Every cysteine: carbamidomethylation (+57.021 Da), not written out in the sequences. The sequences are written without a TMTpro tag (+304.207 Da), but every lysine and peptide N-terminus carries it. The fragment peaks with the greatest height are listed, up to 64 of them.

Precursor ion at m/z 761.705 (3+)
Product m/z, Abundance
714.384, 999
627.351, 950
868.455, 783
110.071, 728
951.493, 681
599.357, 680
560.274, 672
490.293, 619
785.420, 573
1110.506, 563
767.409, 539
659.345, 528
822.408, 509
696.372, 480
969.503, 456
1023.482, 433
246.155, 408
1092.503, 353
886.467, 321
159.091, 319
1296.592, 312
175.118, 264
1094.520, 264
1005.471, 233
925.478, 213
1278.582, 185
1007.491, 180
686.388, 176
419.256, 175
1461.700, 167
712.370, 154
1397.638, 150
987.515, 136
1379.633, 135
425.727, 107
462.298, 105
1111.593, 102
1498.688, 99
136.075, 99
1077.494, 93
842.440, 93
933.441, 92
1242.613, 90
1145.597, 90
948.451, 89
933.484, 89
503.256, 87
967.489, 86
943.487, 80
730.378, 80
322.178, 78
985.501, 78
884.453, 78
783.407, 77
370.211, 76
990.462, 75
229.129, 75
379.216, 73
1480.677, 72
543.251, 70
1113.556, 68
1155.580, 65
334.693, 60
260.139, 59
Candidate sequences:
* NAHSATTW[Oxidation]SGQYVGGAEAR (0.65)
Peak identities: 714.384 = b4 | 627.351 = b3 | 868.455 = b6-H2O | 110.071 = Imm-H | 599.357 = a3 | 560.274 = y6 | 490.293 = b2 | 785.420 = b5 | 767.409 = b5-H2O | 659.345 = y7 | 822.408 = y8 | 696.372 = b4-H2O | 969.503 = b7-H2O | 246.155 = y2 | 886.467 = b6 | 159.091 = Imm-W | 1296.592 = y12 | 175.118 = y1 | 1094.520 = y11 | 1278.582 = y12-H2O | 1007.491 = y10 | 686.388 = a4 | 419.256 = b1 | 1461.700 = b11 | 1397.638 = y13 | 987.515 = b7 | 1379.633 = y13-H2O | 462.298 = a2 | 1498.688 = y14 | 136.075 = Imm-Y | 1077.494 = y11-NH3 | 933.441 = y9-NH3 | 503.256 = y5 | 990.462 = y10-NH3 | 229.129 = y2-NH3 | 1480.677 = y14-H2O | 543.251 = y6-NH3

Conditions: The sample originates from Rattus norvegicus. The sample: material: primary neurons. The proteins had been digested by trypsin. Measurements were performed with Orbitrap Exploris 480 as the instrument. Fragment m/z values are singly charged equivalents where a charge could be assigned, and as recorded otherwise.